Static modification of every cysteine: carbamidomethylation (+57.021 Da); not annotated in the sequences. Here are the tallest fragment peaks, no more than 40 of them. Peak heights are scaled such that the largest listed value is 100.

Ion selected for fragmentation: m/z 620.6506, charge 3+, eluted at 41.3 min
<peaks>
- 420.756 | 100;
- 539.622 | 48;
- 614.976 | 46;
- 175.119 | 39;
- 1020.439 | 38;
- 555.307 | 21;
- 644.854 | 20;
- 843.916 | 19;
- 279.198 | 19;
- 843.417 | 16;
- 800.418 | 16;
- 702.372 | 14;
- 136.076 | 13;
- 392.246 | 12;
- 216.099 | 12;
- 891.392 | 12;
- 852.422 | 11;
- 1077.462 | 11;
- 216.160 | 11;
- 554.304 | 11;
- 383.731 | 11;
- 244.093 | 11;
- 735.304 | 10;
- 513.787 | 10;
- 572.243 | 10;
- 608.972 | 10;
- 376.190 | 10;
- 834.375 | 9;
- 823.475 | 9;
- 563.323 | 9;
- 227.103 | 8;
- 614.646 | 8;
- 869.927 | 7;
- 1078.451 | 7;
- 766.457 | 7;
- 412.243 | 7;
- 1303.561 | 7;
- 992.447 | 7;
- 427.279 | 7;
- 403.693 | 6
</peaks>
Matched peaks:
136.08 → immonium Y
175.12 → y1
216.10 → a2
227.10 → int. PE
244.09 → b2
279.20 → y4(2+)
383.73 → y6-17(2+)
392.25 → y6(2+)
412.24 → y7-17(2+)
420.76 → y7(2+)
427.28 → y3-17
513.79 → y9(2+)
539.62 → y14(3+)
563.32 → y10(2+)
572.24 → b5
614.65 → precursor-18(3+)
614.98 → precursor-17(3+)
644.85 → y11(2+)
702.37 → y12(2+)
735.30 → b6
766.46 → y6-17
800.42 → y14-17(2+)
823.48 → y7-17
834.38 → b7
843.42 → b15(2+)
843.92 → b15(2+) isotope
891.39 → b8
992.45 → a9
1020.44 → b9
1077.46 → b10
1303.56 → b12
Likeliest peptide: NEGRDYVGEGPEILRR, very strong, 99%
Elemental formula: C78H126N26O27; Share of listed intensity explained: 86%; Bond coverage: 10 of 15; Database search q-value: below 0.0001; Taxon: Ectocarpus siliculosus; Order not shown by the fragments: N1-E2, G3-R4, P11-E12, I13-R15

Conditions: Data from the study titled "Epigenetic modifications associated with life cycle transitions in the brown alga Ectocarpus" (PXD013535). Organism: Ectocarpus siliculosus. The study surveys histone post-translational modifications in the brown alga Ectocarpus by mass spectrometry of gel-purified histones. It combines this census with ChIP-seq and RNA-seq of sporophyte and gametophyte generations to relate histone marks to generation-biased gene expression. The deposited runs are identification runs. Sample details: strain: Ec32; material: histones from isolated nuclei; extract: acid-extracted histones, SDS-PAGE gel band, protease digest. Protein cleavage by trypsin. Instrument = Q Exactive HF-X; fragmentation = HCD.